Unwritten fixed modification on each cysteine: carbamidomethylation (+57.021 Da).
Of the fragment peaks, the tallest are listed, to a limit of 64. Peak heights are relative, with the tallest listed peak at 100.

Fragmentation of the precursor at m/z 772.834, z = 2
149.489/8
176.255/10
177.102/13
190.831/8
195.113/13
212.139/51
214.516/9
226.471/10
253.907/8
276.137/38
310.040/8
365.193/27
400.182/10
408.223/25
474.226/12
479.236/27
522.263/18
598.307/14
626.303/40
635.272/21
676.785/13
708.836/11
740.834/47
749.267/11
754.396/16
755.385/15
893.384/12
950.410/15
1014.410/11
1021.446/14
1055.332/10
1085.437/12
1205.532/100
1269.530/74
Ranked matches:
* KM[Oxidation]PSAGGAM[Oxidation]CPSYR (0.90)
Modified residues: oxidation on M2 and oxidation on M9; Molecular formula: C62H101N19O21S3; Matched intensity: 56%; Backbone bonds with an ion: 4 of 13; Protein match: D-lactate dehydrogenase (Cytochrome) (Fjoh_2129, A5FI06); Precursor neutral mass: 1543.653 Da; Residues the ladder does not order: K1-M2, P3-S4, G6-C10, P11-R14
Ions assigned: b_2-CH4SO+ 212.139, b_2+ 276.137, y_4+ 522.263, y_12++ 635.272, parent-CH4SO++ 740.834, y_8-CH4SO+ 893.384, y_9-CH4SO+ 950.410, y_9+ 1014.410, y_10-CH4SO+ 1021.446, y_10+ 1085.437, y_12-CH4SO+ 1205.532, y_12+ 1269.530

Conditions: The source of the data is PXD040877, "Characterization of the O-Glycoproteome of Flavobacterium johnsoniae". The sample was sourced from Flavobacterium johnsoniae UW101. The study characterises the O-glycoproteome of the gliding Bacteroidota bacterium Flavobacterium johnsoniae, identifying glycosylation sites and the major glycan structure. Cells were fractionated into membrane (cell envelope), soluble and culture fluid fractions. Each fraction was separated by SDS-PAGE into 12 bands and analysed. Sample conditions: strain: UW101; extract: SDS-PAGE gel bands, trypsin digest. The peptides result from digestion with trypsin. The instrument was Orbitrap Fusion Lumos.